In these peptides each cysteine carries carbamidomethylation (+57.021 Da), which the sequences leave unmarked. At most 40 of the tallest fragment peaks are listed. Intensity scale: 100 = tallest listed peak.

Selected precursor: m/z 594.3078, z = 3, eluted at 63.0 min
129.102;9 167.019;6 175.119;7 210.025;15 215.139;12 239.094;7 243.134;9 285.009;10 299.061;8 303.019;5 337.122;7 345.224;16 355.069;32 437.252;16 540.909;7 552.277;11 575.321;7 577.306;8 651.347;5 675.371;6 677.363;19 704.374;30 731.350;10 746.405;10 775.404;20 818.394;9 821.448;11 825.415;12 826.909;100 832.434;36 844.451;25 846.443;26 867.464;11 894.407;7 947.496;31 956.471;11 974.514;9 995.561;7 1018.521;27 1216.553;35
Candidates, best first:
1) KGGGDRQFNGLVDVYR | strong, 90%
Mods: none; Elemental formula: C77H121N25O24; Calculated mass: 1779.9016 Da; Precursor error: -0.0 ppm; Backbone bonds with an ion: 6 of 15; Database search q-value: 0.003; Protein: ADP,ATP carrier protein (ABT, P27080); Neutral mass: 1779.902 Da
Peak annotations: 175.119 y1, 437.252 y3, 552.277 y4, 651.347 y5, 818.394 y15-NH3++, 821.448 y7, 826.909 y15++

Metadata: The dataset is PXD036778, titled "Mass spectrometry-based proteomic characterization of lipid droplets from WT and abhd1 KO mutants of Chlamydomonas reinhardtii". Sample origin: Chlamydomonas reinhardtii. Experimental condition: material: isolated lipid droplets; treatment: nitrogen starvation; genotype: wild type. Protein digestion was performed with trypsin. Note that the instrument was Q Exactive HF.